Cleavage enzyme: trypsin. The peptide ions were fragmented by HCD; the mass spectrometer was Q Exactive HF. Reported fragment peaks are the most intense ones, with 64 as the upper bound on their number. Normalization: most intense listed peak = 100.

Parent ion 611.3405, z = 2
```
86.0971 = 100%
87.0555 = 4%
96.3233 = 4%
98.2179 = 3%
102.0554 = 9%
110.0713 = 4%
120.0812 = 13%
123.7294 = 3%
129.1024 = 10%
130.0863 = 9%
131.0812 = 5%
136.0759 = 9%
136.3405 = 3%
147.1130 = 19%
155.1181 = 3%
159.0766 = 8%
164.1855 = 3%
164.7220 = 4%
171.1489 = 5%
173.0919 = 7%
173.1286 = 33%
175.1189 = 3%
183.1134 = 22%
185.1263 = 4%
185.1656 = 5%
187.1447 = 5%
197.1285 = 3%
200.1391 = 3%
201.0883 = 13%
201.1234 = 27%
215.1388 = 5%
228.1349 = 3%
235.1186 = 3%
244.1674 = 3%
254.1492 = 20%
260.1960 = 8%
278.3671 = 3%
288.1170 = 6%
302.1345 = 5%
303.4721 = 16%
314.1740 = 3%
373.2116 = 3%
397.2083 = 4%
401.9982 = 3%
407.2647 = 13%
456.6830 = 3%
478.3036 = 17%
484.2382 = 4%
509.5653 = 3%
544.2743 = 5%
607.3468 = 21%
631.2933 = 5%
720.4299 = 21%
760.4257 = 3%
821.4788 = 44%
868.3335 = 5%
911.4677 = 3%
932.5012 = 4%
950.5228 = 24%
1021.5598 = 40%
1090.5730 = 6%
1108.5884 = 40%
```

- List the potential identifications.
  LSAETIEAFLK
Conf.: 99%

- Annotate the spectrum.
  86.0971 [imm(L/I)]; 102.0554 [imm(E)]; 120.0812 [imm(F)]; 129.1024 [y1-H2O]; 130.0863 [y1-NH3]; 131.0812 [internal-SA-CO]; 147.1130 [y1]; 159.0766 [internal-SA]; 173.0919 [internal-AE-CO]; 173.1286 [a2]; 183.1134 [b2-H2O]; 187.1447 [internal-TI-CO]; 197.1285 [internal-TI-H2O]; 201.0883 [internal-AE]; 201.1234 [b2]; 215.1388 [internal-TI]; 244.1674 [a3]; 254.1492 [b3-H2O]; 260.1960 [y2]; 288.1170 [internal-SAE]; 302.1345 [internal-AET]; 314.1740 [internal-IEA]; 407.2647 [y3]; 478.3036 [y4]; 484.2382 [b5-H2O]; 607.3468 [y5]; 720.4299 [y6]; 821.4788 [y7]; 932.5012 [y8-H2O]; 950.5228 [y8]; 1021.5598 [y9]; 1090.5730 [y10-H2O]; 1108.5884 [y10]

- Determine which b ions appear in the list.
  b2.

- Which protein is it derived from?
  Protein disulfide-isomerase (Pdi, P54399), residues 334 to 344.